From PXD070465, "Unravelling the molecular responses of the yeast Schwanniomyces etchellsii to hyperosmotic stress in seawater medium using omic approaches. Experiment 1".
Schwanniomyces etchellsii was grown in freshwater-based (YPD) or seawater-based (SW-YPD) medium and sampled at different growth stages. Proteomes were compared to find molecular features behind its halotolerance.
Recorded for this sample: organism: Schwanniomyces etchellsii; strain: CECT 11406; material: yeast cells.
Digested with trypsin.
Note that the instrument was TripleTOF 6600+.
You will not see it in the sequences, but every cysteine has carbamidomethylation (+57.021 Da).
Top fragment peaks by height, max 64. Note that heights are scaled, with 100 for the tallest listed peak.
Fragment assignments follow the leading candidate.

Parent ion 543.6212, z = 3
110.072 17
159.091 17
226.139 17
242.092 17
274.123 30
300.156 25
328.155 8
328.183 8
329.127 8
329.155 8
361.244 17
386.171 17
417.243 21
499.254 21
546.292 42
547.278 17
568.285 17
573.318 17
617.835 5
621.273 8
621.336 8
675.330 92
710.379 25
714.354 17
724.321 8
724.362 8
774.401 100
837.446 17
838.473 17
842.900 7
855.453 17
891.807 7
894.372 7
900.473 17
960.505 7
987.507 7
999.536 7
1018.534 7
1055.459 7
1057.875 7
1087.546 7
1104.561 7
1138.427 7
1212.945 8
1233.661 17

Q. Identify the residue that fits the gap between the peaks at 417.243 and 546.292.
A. It works out to 129.049, which fits glutamate (E) (residue mass 129.043).

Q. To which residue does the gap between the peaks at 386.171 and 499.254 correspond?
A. Gap: 113.083 | Match: leucine or isoleucine (L/I) | Residue mass: 113.084

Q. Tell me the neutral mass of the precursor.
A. The value is 1627.842 Da, the product of (m/z − 1.00728) and 3.

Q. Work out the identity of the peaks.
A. y3+ at 417.243, y4+ at 546.292, y5+ at 675.330, y6+ at 774.401, y8+ at 960.505, b4+ at 386.171, b5+ at 499.254, b9+ at 855.453, b9-H2O+ at 837.446, internal ADI at 300.156

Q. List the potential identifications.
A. AQADIIGSVVEEIER, very strong

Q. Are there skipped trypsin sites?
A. Missed cleavages: none.

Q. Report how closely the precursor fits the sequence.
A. Expected m/z 543.6212; deviation 0.0 ppm.

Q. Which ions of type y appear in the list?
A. y3, y4, y5, y6 and y8.